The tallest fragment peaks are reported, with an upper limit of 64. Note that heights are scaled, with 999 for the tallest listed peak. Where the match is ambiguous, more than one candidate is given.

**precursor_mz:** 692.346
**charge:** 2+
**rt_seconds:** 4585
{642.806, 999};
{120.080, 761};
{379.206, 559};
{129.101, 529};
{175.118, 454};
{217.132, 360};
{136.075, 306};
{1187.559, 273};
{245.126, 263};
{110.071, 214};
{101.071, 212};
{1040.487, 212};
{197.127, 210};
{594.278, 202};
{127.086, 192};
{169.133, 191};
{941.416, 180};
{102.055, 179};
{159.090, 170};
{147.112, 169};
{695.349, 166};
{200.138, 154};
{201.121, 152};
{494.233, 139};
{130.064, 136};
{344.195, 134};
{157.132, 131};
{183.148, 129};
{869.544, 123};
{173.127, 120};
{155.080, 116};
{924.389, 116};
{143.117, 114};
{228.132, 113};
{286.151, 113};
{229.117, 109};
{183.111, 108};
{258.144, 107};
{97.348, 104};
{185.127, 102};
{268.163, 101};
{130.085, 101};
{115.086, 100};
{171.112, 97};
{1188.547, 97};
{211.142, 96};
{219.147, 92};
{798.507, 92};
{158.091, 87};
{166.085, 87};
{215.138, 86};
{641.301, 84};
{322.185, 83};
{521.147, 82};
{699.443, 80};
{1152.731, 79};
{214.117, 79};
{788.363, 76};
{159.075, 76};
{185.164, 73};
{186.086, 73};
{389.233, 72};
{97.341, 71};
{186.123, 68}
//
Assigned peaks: 175.118 y1, 322.185 y2, 379.206 y3, 494.233 y4, 641.301 y5, 788.363 y6, 941.416 y7, 1040.487 y8, 1187.559 y9, 594.278 y9++, 642.806 y10++, 197.127 b2, 344.195 b3, 158.091 y1-NH3, 924.389 y7-NH3, 169.133 a2, 217.132 internal-PF-CO, 245.126 internal-PF, 110.071 imm. H, 120.080 imm. F
Match: VPFVH[Oxidation]FFDGFR, 90%
Mods: oxidation on H5
Calculated monoisotopic mass: 1382.6772 Da
Bonds covered: 10 of 10
Observed mass: 1382.677 Da
Order not shown by the fragments: none

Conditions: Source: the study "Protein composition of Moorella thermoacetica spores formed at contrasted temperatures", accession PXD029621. Sample organism: Moorella thermoacetica ATCC 39073. The study asks how sporulation temperature affects the structure and protein composition of Moorella thermoacetica spores. Spores were produced at the optimal (55 °C) or low-limit (45 °C) temperature, and total spore protein extracts were compared by label-free shotgun proteomics on three biological replicates per temperature. The proteins had been digested by trypsin. Fragmentation by HCD; spectra measured on Exactive Plus.